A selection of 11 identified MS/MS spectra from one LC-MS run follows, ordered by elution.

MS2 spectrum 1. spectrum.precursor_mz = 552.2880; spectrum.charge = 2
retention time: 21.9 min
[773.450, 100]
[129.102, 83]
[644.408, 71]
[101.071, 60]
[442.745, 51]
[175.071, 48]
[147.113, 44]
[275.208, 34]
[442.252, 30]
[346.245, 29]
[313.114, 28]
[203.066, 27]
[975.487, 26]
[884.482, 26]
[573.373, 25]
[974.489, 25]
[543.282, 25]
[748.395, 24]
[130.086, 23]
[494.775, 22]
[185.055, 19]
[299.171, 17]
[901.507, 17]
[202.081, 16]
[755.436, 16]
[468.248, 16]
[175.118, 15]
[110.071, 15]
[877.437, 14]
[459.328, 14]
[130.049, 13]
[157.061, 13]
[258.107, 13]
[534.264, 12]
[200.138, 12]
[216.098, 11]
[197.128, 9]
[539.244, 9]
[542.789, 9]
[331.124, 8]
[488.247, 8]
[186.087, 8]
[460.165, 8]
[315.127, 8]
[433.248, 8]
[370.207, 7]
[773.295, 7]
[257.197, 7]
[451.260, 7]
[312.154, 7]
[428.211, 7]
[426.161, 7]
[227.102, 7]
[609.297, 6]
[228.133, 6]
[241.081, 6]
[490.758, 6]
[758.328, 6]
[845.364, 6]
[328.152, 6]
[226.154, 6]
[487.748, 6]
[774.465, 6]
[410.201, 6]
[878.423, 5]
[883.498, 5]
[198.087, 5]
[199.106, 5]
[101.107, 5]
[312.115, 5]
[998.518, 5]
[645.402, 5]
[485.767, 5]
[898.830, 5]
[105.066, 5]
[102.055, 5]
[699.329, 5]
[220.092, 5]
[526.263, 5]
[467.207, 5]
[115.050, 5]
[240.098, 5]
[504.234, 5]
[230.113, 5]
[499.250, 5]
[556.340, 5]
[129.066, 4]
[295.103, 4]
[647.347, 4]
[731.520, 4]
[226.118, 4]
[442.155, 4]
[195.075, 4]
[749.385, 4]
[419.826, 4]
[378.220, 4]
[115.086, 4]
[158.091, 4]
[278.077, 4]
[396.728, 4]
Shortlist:
1) DSQEANLAKK, probability 99%
Marked peaks: 101.07 -> Q immonium, 101.11 -> K immonium, 102.06 -> E immonium, 129.10 -> y1-H2O, 130.09 -> y1-NH3, 147.11 -> y1, 158.09 -> internal AN-CO, 175.07 -> a2, 185.06 -> b2-H2O, 186.09 -> internal AN, 198.09 -> internal SQ-H2O, 200.14 -> internal AK, 203.07 -> b2, 216.10 -> internal SQ, 228.13 -> internal NL, 230.11 -> internal QE-CO, 240.10 -> internal QE-H2O, 257.20 -> y2-H2O, 258.11 -> internal QE, 275.21 -> y2, 299.17 -> internal ANL, 313.11 -> b3-H2O, 315.13 -> internal EAN, 331.12 -> b3, 346.25 -> y3, 370.21 -> internal ANLA, 378.22 -> y7-H2O(2+), 428.21 -> internal EANL, 442.16 -> b4-H2O, 442.25 -> y8-H2O(2+), 442.75 -> y8-NH3(2+), 451.26 -> y8(2+), 459.33 -> y4, 460.17 -> b4, 485.77 -> y9-H2O(2+), 494.78 -> y9(2+), 543.28 -> prec-H2O(2+), 556.34 -> y5-NH3, 573.37 -> y5, 644.41 -> y6, 755.44 -> y7-H2O, 758.33 -> b7, 773.45 -> y7, 883.50 -> y8-H2O, 884.48 -> y8-NH3, 901.51 -> y8

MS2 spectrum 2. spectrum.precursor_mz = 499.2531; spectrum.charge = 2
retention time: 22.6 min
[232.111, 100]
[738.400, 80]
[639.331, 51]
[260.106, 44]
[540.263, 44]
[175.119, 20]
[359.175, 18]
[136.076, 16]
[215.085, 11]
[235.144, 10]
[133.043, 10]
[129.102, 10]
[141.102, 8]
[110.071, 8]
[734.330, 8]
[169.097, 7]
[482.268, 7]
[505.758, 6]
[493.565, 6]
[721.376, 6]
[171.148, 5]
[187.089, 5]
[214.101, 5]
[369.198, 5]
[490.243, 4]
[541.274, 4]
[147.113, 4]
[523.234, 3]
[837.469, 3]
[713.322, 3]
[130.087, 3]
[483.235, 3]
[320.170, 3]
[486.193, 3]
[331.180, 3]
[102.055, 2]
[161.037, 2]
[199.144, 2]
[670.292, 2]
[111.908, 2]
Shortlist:
1) C(cam)VVVGNGHR, probability 99%
Marked peaks: 110.07 -> H immonium, 133.04 -> a1, 171.15 -> internal VV-CO, 175.12 -> y1, 199.14 -> internal VV, 232.11 -> a2, 260.11 -> b2, 320.17 -> y6(2+), 331.18 -> a3, 359.18 -> b3, 369.20 -> y3, 490.24 -> prec-H2O(2+), 523.23 -> y5-NH3, 540.26 -> y5, 639.33 -> y6, 721.38 -> y7-NH3, 738.40 -> y7, 837.47 -> y8

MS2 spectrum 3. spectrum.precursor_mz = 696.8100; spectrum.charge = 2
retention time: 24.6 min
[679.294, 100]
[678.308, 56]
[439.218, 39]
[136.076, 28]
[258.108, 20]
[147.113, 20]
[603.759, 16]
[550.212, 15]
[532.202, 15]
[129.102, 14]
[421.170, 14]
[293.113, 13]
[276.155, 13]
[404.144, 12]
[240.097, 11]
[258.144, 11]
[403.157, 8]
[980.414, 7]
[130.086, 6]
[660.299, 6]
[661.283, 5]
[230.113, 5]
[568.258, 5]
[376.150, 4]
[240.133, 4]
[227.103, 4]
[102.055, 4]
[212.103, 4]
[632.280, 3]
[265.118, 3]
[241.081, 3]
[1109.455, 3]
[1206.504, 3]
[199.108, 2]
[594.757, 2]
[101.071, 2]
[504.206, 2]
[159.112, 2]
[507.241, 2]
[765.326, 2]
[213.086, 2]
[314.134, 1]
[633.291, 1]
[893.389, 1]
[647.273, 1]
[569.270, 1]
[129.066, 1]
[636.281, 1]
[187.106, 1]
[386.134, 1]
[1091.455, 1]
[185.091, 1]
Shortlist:
1) VSPESQEEGTSDK, probability 90%
Marked peaks: 101.07 -> Q immonium, 102.06 -> E immonium, 129.10 -> y1-H2O, 130.09 -> y1-NH3, 147.11 -> y1, 159.11 -> a2, 187.11 -> b2, 507.24 -> y5, 594.76 -> y11-H2O(2+), 603.76 -> y11(2+), 636.28 -> y6, 647.27 -> y12(2+), 765.33 -> y7, 893.39 -> y8, 980.41 -> y9, 1091.46 -> y10-H2O, 1109.46 -> y10, 1206.50 -> y11

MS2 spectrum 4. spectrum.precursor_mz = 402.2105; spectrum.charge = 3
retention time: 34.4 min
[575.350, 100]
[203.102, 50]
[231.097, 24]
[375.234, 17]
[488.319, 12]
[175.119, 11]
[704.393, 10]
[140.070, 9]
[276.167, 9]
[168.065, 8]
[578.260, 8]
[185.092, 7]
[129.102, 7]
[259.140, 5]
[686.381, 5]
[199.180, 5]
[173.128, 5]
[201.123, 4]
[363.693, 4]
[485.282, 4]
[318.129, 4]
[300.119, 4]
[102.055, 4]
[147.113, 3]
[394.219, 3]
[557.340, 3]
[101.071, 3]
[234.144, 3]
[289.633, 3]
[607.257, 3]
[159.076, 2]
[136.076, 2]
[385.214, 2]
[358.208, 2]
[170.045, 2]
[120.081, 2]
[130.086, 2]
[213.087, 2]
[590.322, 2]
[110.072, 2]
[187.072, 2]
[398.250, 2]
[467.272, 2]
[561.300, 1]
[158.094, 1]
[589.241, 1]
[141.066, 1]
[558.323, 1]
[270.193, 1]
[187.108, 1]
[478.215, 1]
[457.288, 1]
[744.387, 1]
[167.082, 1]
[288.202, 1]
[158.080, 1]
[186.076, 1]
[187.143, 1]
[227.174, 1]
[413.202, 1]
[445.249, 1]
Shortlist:
1) RIQSLEDESK, probability 90%
Marked peaks: 101.07 -> Q immonium, 102.06 -> E immonium, 129.10 -> y1-H2O, 130.09 -> y1-NH3, 147.11 -> y1, 231.10 -> y4-NH3(2+), 234.14 -> y2, 270.19 -> b2, 398.25 -> b3, 457.29 -> a4, 467.27 -> b4-H2O, 478.22 -> y4, 485.28 -> b4, 589.24 -> y5-H2O, 607.26 -> y5

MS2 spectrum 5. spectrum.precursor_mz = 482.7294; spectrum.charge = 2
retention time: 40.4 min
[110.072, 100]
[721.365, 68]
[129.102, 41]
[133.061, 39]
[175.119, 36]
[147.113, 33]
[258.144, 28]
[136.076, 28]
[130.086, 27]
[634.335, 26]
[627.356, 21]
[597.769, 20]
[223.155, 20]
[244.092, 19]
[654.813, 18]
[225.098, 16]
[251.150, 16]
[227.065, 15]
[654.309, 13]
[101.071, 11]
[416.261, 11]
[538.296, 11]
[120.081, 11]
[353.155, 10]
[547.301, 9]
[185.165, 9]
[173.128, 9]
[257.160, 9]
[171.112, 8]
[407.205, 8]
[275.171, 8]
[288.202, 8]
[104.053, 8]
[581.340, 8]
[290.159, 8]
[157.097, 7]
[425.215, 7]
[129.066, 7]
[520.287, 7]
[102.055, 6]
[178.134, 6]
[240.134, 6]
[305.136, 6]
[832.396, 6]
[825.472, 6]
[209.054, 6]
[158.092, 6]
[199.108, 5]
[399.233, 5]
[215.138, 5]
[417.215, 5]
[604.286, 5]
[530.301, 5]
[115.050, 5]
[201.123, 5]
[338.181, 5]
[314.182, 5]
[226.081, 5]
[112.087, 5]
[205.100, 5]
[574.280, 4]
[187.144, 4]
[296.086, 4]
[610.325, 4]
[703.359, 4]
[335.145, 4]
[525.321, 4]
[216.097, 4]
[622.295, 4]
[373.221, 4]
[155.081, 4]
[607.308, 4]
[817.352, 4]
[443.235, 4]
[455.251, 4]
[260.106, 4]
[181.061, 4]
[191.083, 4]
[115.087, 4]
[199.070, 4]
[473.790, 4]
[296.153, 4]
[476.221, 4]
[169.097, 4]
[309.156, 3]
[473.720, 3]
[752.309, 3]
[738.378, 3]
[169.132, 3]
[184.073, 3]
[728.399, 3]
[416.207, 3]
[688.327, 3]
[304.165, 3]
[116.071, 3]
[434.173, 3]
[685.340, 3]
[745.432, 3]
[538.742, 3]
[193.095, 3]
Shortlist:
1) DQSSMQLR, probability 99%
Marked peaks: 101.07 -> Q immonium, 104.05 -> M immonium, 112.09 -> R-NH3 immonium, 158.09 -> y1-NH3, 175.12 -> y1, 216.10 -> a2, 226.08 -> b2-H2O, 227.07 -> b2-NH3, 244.09 -> b2, 288.20 -> y2, 309.16 -> y5-NH3(2+), 399.23 -> y3-NH3, 416.21 -> y7-H2O(2+), 416.26 -> y3, 425.22 -> y7(2+), 434.17 -> internal QSSM, 473.72 -> prec-H2O(2+), 547.30 -> y4, 634.34 -> y5, 703.36 -> y6-H2O, 721.37 -> y6, 832.40 -> y7-NH3

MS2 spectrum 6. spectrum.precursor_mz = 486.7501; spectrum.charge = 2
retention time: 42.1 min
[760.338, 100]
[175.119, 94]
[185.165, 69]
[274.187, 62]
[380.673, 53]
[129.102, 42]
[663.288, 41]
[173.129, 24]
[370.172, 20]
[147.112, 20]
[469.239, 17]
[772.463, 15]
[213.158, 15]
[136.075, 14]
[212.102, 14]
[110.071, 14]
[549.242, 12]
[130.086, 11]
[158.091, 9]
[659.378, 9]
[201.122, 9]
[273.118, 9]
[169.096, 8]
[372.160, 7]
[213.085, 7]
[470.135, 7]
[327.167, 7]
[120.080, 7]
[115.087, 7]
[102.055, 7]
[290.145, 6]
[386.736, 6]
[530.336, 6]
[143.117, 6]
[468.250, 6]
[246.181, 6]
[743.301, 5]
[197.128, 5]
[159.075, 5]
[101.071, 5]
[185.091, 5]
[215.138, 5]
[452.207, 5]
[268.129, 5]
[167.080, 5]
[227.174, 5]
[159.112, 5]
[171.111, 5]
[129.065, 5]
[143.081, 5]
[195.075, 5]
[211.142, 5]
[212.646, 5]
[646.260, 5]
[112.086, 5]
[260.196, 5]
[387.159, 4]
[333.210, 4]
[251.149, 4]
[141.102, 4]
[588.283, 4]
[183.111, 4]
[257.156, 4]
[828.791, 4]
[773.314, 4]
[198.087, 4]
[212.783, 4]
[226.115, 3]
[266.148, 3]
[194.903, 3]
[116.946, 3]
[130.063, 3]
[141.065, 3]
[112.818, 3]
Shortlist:
1) LVPNC(cam)DVR, probability 98%
Marked peaks: 112.09 -> R-NH3 immonium, 158.09 -> y1-NH3, 175.12 -> y1, 185.17 -> a2, 197.13 -> internal VP, 212.10 -> internal PN, 213.16 -> b2, 257.16 -> y2-NH3, 274.19 -> y2, 372.16 -> y6-NH3(2+), 380.67 -> y6(2+), 549.24 -> y4, 646.26 -> y5-NH3, 663.29 -> y5, 760.34 -> y6

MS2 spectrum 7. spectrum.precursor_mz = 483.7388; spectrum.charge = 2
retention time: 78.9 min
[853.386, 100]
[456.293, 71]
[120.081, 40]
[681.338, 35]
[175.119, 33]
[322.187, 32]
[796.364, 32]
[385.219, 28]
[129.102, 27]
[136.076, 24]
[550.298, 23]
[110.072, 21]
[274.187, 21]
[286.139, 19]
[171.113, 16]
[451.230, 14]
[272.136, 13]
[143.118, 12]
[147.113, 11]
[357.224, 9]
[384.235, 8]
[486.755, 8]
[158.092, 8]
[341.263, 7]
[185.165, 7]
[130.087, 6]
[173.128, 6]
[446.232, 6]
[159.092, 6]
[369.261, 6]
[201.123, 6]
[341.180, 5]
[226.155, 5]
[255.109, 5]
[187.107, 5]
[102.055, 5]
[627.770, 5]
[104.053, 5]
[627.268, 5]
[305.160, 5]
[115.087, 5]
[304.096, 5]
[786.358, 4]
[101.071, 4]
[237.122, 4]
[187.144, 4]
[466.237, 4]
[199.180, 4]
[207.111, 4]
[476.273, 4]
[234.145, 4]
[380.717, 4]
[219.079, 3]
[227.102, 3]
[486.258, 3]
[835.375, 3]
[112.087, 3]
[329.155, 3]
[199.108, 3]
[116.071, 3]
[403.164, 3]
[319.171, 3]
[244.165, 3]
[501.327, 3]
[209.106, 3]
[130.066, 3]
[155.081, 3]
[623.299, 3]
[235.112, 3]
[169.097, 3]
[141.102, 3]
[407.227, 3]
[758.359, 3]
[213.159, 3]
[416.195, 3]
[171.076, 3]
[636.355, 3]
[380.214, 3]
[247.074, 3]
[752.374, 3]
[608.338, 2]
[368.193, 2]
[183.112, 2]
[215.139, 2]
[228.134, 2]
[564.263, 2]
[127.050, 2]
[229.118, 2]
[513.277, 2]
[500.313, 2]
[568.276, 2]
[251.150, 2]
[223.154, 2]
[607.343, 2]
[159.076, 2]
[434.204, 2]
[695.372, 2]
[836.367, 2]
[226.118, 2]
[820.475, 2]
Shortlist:
1) IGDMVEFR, probability 99%
Marked peaks: 102.06 -> E immonium, 104.05 -> M immonium, 112.09 -> R-NH3 immonium, 120.08 -> F immonium, 143.12 -> a2, 158.09 -> y1-NH3, 171.11 -> b2, 175.12 -> y1, 201.12 -> internal VE-CO, 219.08 -> internal DM-CO, 229.12 -> internal VE, 247.07 -> internal DM, 286.14 -> b3, 304.10 -> internal GDM, 305.16 -> y2-NH3, 322.19 -> y2, 403.16 -> internal GDMV, 434.20 -> y3-NH3, 451.23 -> y3, 550.30 -> y4, 681.34 -> y5, 796.36 -> y6, 835.38 -> y7-H2O, 836.37 -> y7-NH3, 853.39 -> y7

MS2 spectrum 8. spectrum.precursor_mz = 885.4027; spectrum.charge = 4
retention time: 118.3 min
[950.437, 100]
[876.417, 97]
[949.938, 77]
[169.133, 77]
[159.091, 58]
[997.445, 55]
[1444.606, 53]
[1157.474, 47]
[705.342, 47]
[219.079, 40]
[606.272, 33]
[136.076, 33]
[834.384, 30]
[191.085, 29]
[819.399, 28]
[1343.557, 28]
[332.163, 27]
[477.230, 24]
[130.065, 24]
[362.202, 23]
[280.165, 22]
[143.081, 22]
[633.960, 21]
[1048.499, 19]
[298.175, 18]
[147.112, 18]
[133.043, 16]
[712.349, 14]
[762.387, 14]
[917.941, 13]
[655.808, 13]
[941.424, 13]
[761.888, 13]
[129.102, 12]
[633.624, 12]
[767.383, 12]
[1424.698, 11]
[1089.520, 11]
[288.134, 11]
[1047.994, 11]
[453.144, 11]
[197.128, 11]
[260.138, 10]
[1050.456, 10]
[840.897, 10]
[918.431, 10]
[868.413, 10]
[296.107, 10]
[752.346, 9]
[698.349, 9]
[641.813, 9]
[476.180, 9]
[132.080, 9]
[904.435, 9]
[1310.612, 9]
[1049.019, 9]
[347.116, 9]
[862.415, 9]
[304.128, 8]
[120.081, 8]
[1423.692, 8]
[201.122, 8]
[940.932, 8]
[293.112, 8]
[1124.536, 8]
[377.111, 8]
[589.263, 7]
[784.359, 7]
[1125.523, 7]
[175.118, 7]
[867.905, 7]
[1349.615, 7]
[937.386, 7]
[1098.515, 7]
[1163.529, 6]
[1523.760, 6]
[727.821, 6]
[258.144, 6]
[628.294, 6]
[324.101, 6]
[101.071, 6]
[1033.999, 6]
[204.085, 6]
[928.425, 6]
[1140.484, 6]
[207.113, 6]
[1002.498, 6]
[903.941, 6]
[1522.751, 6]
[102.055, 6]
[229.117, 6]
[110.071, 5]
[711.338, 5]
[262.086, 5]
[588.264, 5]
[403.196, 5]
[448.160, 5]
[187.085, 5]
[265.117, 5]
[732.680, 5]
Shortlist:
1) SMLLNYQHHWIVDNM(ox)PVTWC(cam)YEVEDSQK, probability 99%
Marked peaks: 101.07 -> Q immonium, 102.06 -> E immonium, 110.07 -> H immonium, 129.10 -> y1-H2O, 133.04 -> C(cam) immonium, 136.08 -> Y immonium, 147.11 -> y1, 159.09 -> W immonium, 169.13 -> internal PV-CO, 191.09 -> a2, 197.13 -> internal PV, 201.12 -> internal VT, 219.08 -> b2, 229.12 -> internal EV, 258.14 -> y2-NH3, 260.14 -> internal TW-CO, 262.09 -> internal NM(ox), 265.12 -> internal YE-CO, 280.17 -> internal PVT-H2O, 288.13 -> internal TW, 293.11 -> internal YE, 296.11 -> internal C(cam)Y-CO, 298.18 -> internal PVT, 324.10 -> internal C(cam)Y, 332.16 -> b3, 347.12 -> internal WC(cam), 362.20 -> y3, 377.11 -> internal DNM(ox), 453.14 -> internal C(cam)YE, 476.18 -> internal VDNM(ox), 477.23 -> y4, 588.26 -> y5-H2O, 589.26 -> internal QHHW, 606.27 -> y5, 633.62 -> b15(3+), 633.96 -> b15(3+) 13C, 655.81 -> b10(2+), 705.34 -> y6, 712.35 -> b11(2+), 732.68 -> b18(3+), 761.89 -> b12(2+), 762.39 -> b12(2+) 13C, 819.40 -> b13(2+), 834.38 -> y7, 867.91 -> b14-NH3(2+), 868.41 -> b14-NH3(2+) 13C, 876.42 -> b14(2+), 940.93 -> b15-H2O(2+), 941.42 -> b15-NH3(2+), 949.94 -> b15(2+), 950.44 -> b15(2+) 13C, 997.45 -> y8, 1047.99 -> b17(2+), 1048.50 -> b17(2+) 13C, 1089.52 -> b18-H2O(2+), 1098.52 -> b18(2+), 1124.54 -> b9, 1157.47 -> y9, 1310.61 -> b10, 1343.56 -> y10, 1423.69 -> b11, 1424.70 -> b11 13C, 1444.61 -> y11, 1522.75 -> b12, 1523.76 -> b12 13C

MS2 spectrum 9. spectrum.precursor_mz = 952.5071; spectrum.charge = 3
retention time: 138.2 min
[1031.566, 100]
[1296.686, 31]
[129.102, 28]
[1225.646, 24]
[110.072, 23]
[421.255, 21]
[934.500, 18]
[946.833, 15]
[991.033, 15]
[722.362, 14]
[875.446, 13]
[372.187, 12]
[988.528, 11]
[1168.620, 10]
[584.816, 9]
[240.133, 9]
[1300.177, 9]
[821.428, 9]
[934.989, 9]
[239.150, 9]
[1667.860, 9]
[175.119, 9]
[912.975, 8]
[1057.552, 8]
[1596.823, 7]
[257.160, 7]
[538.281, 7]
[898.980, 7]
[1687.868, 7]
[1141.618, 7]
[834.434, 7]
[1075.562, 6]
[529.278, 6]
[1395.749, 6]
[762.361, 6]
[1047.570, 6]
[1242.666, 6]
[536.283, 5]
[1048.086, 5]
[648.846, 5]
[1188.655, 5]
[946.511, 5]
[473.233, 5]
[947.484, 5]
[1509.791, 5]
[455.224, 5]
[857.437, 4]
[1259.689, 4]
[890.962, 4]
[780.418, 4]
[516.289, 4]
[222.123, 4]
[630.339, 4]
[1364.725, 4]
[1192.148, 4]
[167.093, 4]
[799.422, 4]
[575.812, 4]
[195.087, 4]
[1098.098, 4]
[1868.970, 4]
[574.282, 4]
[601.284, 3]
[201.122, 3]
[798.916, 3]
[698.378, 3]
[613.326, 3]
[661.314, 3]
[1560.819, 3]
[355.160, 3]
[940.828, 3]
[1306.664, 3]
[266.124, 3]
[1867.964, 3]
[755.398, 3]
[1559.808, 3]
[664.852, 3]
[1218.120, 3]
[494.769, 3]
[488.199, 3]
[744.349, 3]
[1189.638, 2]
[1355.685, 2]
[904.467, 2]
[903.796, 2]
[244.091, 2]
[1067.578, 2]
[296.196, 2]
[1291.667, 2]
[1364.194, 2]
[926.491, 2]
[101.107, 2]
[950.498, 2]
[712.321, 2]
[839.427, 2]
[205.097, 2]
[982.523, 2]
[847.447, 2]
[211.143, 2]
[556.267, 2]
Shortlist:
1) KQDTTSTIISIASNVAGHPLVWDFVR, probability 99%
Marked peaks: 101.11 -> a1, 110.07 -> H immonium, 167.09 -> internal GH-CO, 175.12 -> y1, 195.09 -> internal GH, 201.12 -> internal IS, 211.14 -> internal PL, 239.15 -> b2-H2O, 240.13 -> b2-NH3, 244.09 -> internal QD, 257.16 -> b2, 266.12 -> internal AGH, 355.16 -> b3-NH3, 372.19 -> b3, 421.26 -> y3, 455.22 -> b4-H2O, 473.23 -> b4, 494.77 -> b9(2+), 516.29 -> y8(2+), 529.28 -> b10-H2O(2+), 536.28 -> y4, 538.28 -> b10(2+), 556.27 -> b5-H2O, 574.28 -> b5, 575.81 -> y9-H2O(2+), 584.82 -> y9(2+), 613.33 -> y10(2+), 630.34 -> b12(2+), 648.85 -> y11(2+), 661.31 -> b6, 664.85 -> b13-H2O(2+), 698.38 -> y12(2+), 722.36 -> y5, 744.35 -> b7-H2O, 755.40 -> y13(2+), 762.36 -> b7, 780.42 -> b15(2+), 798.92 -> y14(2+), 799.42 -> y14(2+) 13C, 821.43 -> y6, 834.43 -> y15(2+), 847.45 -> a8, 857.44 -> b8-H2O, 875.45 -> b8, 904.47 -> b18-NH3(2+), 912.98 -> b18(2+), 946.51 -> prec-H2O(3+), 946.83 -> prec-NH3(3+), 982.52 -> y18-NH3(2+), 988.53 -> b9, 991.03 -> y18(2+), 1031.57 -> y8, 1047.57 -> y19(2+), 1057.55 -> b10-H2O, 1067.58 -> b21(2+), 1075.56 -> b10, 1098.10 -> y20(2+), 1141.62 -> y21(2+), 1168.62 -> y9, 1188.66 -> b11, 1192.15 -> y22(2+), 1218.12 -> b23(2+), 1225.65 -> y10, 1242.67 -> y23(2+), 1259.69 -> b12, 1291.67 -> b24(2+), 1296.69 -> y11, 1300.18 -> y24(2+), 1355.69 -> y25-NH3(2+), 1364.19 -> y25(2+), 1395.75 -> y12, 1509.79 -> y13, 1596.82 -> y14, 1667.86 -> y15, 1687.87 -> b17, 1867.96 -> y17, 1868.97 -> y17 13C

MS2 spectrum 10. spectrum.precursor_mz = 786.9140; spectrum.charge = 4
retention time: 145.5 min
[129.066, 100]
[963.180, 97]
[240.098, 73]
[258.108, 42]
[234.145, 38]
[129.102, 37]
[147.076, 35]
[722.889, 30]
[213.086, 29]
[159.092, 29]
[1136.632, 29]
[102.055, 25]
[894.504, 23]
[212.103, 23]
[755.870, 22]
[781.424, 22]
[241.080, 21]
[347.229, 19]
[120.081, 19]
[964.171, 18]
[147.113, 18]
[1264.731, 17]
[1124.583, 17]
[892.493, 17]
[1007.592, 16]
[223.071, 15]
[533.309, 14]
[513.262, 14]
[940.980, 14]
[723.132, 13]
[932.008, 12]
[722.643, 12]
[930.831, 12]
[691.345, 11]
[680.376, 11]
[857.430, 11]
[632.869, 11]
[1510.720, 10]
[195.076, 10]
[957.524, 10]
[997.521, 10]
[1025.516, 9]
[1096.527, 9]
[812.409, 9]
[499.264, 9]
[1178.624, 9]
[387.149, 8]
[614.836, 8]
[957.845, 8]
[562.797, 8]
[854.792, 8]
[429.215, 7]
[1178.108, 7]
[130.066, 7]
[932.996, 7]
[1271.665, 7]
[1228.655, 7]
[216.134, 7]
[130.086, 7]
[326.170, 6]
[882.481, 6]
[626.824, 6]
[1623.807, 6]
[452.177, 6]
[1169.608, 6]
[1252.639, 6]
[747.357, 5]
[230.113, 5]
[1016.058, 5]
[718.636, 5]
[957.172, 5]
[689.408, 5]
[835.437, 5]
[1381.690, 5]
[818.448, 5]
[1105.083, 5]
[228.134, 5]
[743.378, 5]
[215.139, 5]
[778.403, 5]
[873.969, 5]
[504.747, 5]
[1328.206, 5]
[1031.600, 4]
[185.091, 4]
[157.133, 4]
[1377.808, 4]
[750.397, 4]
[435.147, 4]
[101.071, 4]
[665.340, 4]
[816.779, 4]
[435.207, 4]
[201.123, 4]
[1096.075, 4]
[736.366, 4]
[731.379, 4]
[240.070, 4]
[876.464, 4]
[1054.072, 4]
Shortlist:
1) EQPDLNFRNPAVQEEIKEIITFWLSK, probability 99%
Marked peaks: 101.07 -> Q immonium, 102.06 -> a1, 120.08 -> F immonium, 129.10 -> y1-H2O, 130.09 -> y1-NH3, 147.11 -> y1, 159.09 -> W immonium, 185.09 -> internal PD-CO, 201.12 -> internal LS, 212.10 -> internal NP, 213.09 -> internal PD, 215.14 -> internal IT, 216.13 -> y2-H2O, 228.13 -> internal LN, 230.11 -> a2, 234.15 -> y2, 240.10 -> b2-H2O, 241.08 -> b2-NH3, 258.11 -> b2, 326.17 -> internal PDL, 347.23 -> y3, 387.15 -> internal QEE, 452.18 -> b4-H2O, 533.31 -> y4, 632.87 -> y10(2+), 680.38 -> y5, 689.41 -> y11(2+), 691.35 -> b12(2+), 722.64 -> y24(4+), 722.89 -> y24(4+) 13C, 743.38 -> internal PDLNFR, 781.42 -> y6, 816.78 -> y20(3+), 818.45 -> y13(2+), 854.79 -> y21(3+), 873.97 -> y14-NH3(2+), 882.48 -> y14(2+), 892.49 -> y22(3+), 894.50 -> y7, 930.83 -> y23(3+), 932.01 -> y15(2+), 963.18 -> y24(3+), 1007.59 -> y8, 1016.06 -> y17(2+), 1096.53 -> b9-H2O, 1136.63 -> y9, 1264.73 -> y10, 1377.81 -> y11, 1381.69 -> b12

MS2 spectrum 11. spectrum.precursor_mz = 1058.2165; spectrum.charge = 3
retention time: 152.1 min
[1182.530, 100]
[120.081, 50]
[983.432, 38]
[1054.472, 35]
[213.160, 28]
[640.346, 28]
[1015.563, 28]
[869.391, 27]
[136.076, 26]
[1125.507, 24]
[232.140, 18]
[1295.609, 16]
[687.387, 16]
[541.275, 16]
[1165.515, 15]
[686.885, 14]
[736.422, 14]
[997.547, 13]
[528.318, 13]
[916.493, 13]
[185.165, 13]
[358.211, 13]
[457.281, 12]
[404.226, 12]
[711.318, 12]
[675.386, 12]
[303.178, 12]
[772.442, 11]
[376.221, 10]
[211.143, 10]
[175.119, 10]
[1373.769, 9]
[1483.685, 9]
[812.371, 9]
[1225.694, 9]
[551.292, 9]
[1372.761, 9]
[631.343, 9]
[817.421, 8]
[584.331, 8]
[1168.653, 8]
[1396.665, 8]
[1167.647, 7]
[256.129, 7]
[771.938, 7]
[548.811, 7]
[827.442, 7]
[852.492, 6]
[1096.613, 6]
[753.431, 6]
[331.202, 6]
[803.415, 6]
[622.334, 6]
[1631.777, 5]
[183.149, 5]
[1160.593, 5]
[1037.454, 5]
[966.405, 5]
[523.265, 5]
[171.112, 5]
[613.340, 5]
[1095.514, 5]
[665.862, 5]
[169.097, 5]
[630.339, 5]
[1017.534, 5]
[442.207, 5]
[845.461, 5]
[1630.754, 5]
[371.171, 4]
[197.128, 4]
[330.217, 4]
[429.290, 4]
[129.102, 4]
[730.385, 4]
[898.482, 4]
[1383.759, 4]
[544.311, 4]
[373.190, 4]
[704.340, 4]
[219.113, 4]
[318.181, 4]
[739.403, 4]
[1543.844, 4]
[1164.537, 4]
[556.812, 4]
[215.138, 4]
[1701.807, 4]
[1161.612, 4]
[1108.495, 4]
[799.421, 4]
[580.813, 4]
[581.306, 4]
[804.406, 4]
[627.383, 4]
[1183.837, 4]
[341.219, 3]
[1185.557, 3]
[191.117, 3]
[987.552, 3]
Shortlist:
1) VLYPASWVVPLFVAFSTIGAANGTC(cam)FTAGR, probability 99%
Marked peaks: 120.08 -> F immonium, 136.08 -> Y immonium, 169.10 -> internal PA, 171.11 -> internal VA, 175.12 -> y1, 183.15 -> internal PL-CO, 185.17 -> a2, 191.12 -> internal AF-CO, 197.13 -> internal VP, 211.14 -> internal PL, 213.16 -> b2, 215.14 -> internal TI, 219.11 -> internal AF, 232.14 -> y2, 256.13 -> internal PAS, 303.18 -> y3, 318.18 -> internal FVA, 358.21 -> b3-H2O, 376.22 -> b3, 404.23 -> y4, 442.21 -> internal PASW, 457.28 -> internal VPLF, 528.32 -> internal PLFVA, 541.28 -> internal PASWV, 544.31 -> b5, 551.29 -> y5, 613.34 -> b6-H2O, 631.34 -> b6, 640.35 -> internal PASWVV, 675.39 -> internal PLFVAF, 711.32 -> y6, 799.42 -> b7-H2O, 812.37 -> y7, 817.42 -> b7, 869.39 -> y8, 898.48 -> b8-H2O, 916.49 -> b8, 966.41 -> y9-NH3, 983.43 -> y9, 997.55 -> b9-H2O, 1015.56 -> b9, 1037.45 -> y10-NH3, 1054.47 -> y10, 1125.51 -> y11, 1165.52 -> y12-NH3, 1182.53 -> y12, 1225.69 -> b11, 1295.61 -> y13, 1372.76 -> b12, 1373.77 -> b12 13C, 1396.67 -> y14, 1483.69 -> y15, 1630.75 -> y16, 1701.81 -> y17

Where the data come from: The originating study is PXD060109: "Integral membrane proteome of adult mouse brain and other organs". The sample originates from Mus musculus. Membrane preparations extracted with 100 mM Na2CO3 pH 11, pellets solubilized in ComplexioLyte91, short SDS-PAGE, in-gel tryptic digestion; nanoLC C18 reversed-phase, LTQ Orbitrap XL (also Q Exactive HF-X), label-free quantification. Sample conditions: genotype: wild type; material: intestine; extract: integral membrane fraction (carbonate-extracted); time: adult. The protein sample was treated with trypsin for digestion.